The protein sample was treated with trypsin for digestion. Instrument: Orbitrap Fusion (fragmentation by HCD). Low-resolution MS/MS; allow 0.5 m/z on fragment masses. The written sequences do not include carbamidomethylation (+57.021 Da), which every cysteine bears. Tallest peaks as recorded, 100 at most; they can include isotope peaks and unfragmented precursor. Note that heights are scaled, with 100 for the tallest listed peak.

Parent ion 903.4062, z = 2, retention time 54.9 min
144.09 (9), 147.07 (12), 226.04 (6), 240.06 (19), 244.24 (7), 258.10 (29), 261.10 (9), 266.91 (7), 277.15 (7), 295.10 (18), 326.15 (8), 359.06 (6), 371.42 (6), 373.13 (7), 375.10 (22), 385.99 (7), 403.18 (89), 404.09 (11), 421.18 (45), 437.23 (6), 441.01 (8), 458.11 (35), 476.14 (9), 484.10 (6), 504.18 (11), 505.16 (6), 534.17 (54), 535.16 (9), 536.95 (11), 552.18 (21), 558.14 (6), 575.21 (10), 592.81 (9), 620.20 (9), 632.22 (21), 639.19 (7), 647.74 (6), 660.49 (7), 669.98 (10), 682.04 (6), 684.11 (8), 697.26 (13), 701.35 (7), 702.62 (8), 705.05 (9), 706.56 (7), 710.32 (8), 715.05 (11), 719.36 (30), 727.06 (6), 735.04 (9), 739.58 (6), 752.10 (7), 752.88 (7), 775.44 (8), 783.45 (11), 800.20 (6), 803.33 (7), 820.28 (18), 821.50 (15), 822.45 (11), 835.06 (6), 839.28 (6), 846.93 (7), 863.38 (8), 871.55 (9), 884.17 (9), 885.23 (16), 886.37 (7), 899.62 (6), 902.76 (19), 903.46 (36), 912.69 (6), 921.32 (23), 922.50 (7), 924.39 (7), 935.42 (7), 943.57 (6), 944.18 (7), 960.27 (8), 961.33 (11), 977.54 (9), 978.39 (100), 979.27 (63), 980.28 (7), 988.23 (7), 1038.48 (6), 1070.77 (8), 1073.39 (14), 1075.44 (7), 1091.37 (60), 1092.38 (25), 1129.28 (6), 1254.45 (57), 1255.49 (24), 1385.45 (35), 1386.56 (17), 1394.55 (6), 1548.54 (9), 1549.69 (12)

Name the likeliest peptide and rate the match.
EQYMYLGTTSGANENK
Conf.: confident, 99%

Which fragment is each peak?
978.39 [y10]; 403.18 [b3-H2O]; 979.27 [y10 isotope]; 1091.37 [y11]; 1254.45 [y12]; 534.17 [b4-H2O]; 421.18 [b3]; 1385.45 [y13]; 719.36 [y7]; 258.10 [b2]; 1092.38 [y11 isotope]; 1255.49 [y12 isotope]; 921.32 [y9]; 552.18 [b4]; 632.22 [y6]; 240.06 [b2-H2O]; 820.28 [y8]; 1386.56 [y13 isotope]; 885.23 [b7]; 1073.39 [y11-H2O]; 697.26 [b5-H2O]; 147.07 [y1]; 715.05 [b5]; 961.33 [y10-NH3]; 504.18 [y4]; 575.21 [y5]; 261.10 [y2]; 1548.54 [y14]; 960.27 [y10-H2O]; 701.35 [y7-H2O]; 922.50 [y9 isotope]; 886.37 [b7 isotope]; 803.33 [y8-NH3]; 373.13 [y3-NH3]; 558.14 [y5-NH3]; 800.20 [a6]